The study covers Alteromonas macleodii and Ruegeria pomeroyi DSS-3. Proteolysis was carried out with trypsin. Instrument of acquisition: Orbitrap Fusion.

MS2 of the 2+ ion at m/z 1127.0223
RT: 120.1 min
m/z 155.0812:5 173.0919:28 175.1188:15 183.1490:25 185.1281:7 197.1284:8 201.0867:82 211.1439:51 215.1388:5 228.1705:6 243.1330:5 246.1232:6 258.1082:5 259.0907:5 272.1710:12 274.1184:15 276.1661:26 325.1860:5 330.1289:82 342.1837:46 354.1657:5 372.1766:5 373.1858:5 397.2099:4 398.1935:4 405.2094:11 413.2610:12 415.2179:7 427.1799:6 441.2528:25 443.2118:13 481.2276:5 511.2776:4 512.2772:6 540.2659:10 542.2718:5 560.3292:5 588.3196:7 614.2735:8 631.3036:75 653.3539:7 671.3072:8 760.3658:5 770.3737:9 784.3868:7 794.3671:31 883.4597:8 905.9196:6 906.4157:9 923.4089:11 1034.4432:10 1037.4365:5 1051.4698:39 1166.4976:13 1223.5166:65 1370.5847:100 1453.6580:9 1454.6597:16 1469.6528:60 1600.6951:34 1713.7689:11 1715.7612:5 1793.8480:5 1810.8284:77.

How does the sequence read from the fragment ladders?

The precursor at m/z 1127.0223, charge 2+, has a neutral mass of 2252.030 Da.

Reading from the C-terminal end, the y series starts at water plus a proton (19.018):
y1 175.1188: +156.1010 = R
y2 276.1661: +101.0473 = T
y3 405.2094: +129.0433 = E
y5 631.3036: +226.0942 = a gap that could be E + P
y6 794.3671: +163.0635 = Y
y7 923.4089: +129.0418 = E
y8 1051.4698: +128.0609 = Q
y9 1166.4976: +115.0278 = D
y10 1223.5166: +57.0190 = G
y11 1370.5847: +147.0681 = F
y12 1469.6528: +99.0681 = V
y13 1600.6951: +131.0423 = M
y14 1713.7689: +113.0738 = L/I
y15 1810.8284: +97.0595 = P
Subtracting the last y ion from MH+: 442.21 = a gap, left open

b ions in order from the N-terminus, measured from a proton (1.007):
b2 201.0867: +200.0794 = a gap that could be A + E
b3 330.1289: +129.0422 = E
b4 443.2118: +113.0829 = L/I
b5 540.2659: +97.0541 = P
b6 653.3539: +113.0880 = L/I
b7 784.3868: +131.0329 = M
b8 883.4597: +99.0729 = V

These steps get as far as <gap 200.0794>ELPLMVFGDQEY<gap 226.0942>ETR, leaving the gaps open. Mass does not tell L from I, so L stands for either.

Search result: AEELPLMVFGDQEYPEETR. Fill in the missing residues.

200.0794: AE, 200.080 by calculation
226.0942: PE, 226.095 by calculation
The peptide's calculated mass is 2252.031 Da.

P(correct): 99%
Peaks accounted for:
173.0919  a2
175.1188  y1
183.1490  internal-LP-CO
201.0867  b2
211.1439  internal-LP
215.1388  internal-EL-CO
243.1330  internal-EL
258.1082  internal-QE
259.0907  internal-EE
276.1661  y2
330.1289  b3
342.1837  internal-PLM
354.1657  internal-EEL-H2O
372.1766  internal-EEL
405.2094  y3
415.2179  a4
441.2528  internal-PLMV
443.2118  b4
540.2659  b5
588.3196  internal-PLMVF
614.2735  y5-NH3
631.3036  y5
653.3539  b6
784.3868  b7
794.3671  y6
883.4597  b8
905.9196  y15++
906.4157  y15++ M+1
923.4089  y7
1034.4432  y8-NH3
1051.4698  y8
1166.4976  y9
1223.5166  y10
1370.5847  y11
1469.6528  y12
1600.6951  y13
1713.7689  y14
1810.8284  y15